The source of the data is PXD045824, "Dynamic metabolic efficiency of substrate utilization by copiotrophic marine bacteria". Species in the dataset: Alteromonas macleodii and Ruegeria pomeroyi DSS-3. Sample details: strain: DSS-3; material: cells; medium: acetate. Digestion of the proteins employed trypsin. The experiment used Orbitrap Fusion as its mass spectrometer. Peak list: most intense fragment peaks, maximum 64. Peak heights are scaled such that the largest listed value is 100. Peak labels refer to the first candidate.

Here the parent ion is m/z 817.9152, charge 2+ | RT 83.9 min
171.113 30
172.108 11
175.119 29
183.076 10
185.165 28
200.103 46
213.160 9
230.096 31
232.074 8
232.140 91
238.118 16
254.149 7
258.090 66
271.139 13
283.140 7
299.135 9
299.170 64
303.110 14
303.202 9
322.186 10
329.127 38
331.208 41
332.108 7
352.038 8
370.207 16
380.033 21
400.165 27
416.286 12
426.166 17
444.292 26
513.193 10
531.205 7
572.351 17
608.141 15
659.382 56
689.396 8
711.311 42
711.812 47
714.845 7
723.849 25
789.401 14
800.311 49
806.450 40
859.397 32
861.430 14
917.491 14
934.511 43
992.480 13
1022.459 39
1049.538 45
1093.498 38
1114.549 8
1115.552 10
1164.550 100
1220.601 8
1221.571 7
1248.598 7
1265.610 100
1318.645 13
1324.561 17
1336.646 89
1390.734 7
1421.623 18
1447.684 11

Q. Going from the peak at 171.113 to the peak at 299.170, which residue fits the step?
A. Peak-to-peak difference 128.057; matches glutamine (Q), residue mass 128.059.

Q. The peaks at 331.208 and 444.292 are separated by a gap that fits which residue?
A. They sit 113.084 apart, and that matches leucine or isoleucine (L/I) (residue mass 113.084).

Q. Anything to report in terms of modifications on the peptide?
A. Modifications to report: none.

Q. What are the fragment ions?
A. 171.11 [b2] | 172.11 [int(AQ-CO)] | 175.12 [y1] | 185.17 [int(LV-CO)] | 200.10 [int(AQ)] | 213.16 [int(LV)] | 232.14 [y2] | 271.14 [int(AQA)] | 299.17 [b3] | 331.21 [y3] | 332.11 [int(TDD)] | 370.21 [b4] | 444.29 [y4] | 572.35 [y5] | 659.38 [y6] | 723.85 [y13-H2O^2+] | 806.45 [y7] | 917.49 [y8-NH3] | 934.51 [y8] | 1049.54 [y9] | 1265.61 [y11] | 1318.65 [y12-H2O] | 1336.65 [y12] | 1447.68 [y13-NH3]

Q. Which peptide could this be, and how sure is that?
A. VAQATDDQFSQLVGR - 0.90

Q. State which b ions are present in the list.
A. b2, b3 and b4.

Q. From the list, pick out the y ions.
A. y1, y2, y3, y4, y5, y6, y7, y8, y9, y11 and y12.

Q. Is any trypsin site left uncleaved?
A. None present.